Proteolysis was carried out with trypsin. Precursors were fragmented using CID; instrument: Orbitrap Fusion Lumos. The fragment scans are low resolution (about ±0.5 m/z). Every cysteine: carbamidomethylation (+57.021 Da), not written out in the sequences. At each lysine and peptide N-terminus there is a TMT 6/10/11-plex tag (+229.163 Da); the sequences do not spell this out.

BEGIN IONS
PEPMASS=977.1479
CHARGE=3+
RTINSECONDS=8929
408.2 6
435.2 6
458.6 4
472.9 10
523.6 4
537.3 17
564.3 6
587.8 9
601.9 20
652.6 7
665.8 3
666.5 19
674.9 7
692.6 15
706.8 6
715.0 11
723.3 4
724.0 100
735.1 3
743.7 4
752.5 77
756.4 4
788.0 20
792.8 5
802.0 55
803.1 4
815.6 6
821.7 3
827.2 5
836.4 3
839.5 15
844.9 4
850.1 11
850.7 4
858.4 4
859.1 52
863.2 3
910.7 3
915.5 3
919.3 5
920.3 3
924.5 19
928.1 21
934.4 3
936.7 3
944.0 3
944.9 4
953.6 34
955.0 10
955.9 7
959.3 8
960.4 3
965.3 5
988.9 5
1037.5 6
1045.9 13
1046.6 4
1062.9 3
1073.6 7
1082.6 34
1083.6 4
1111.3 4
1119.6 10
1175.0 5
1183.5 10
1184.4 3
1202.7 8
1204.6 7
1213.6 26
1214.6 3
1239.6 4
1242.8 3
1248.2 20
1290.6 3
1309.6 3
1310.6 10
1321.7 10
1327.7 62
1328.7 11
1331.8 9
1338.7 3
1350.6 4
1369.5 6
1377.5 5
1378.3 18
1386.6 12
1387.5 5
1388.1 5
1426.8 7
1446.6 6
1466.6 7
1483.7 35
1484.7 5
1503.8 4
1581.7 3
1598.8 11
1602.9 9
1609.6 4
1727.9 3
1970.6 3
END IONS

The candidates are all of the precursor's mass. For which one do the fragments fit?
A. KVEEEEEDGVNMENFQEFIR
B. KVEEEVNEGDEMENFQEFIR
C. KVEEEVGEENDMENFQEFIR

Candidate A, KVEEEEEDGVNMENFQEFIR. Matched b and y ion counts: 38 for A, 23 for B and 25 for C.

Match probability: 0.99
Peak annotations:
564.3: y4
692.6: y5
839.5: y6
953.6: y7
1082.6: y8
1213.6: y9
1327.7: y10
1426.8: y11
1483.7: y12
1598.8: y13
1727.9: y14
815.6: b3
472.9: b4++
1073.6: b5
537.3: b5++
1202.7: b6
601.9: b6++
1331.8: b7
666.5: b7++
724.0: b8++
1503.8: b9
752.5: b9++
1602.9: b10
802.0: b10++
859.1: b11++
924.5: b12++
1045.9: b14++
1119.6: b15++
1183.5: b16++
1248.2: b17++
1321.7: b18++
1378.3: b19++
1309.6: y10-H2O
1310.6: y10-NH3
1581.7: y13-NH3
715.0: b8-H2O++
850.1: b11-H2O++
915.5: b12-H2O++
1083.6: y8 M+1
1214.6: y9 M+1
1328.7: y10 M+1
1484.7: y12 M+1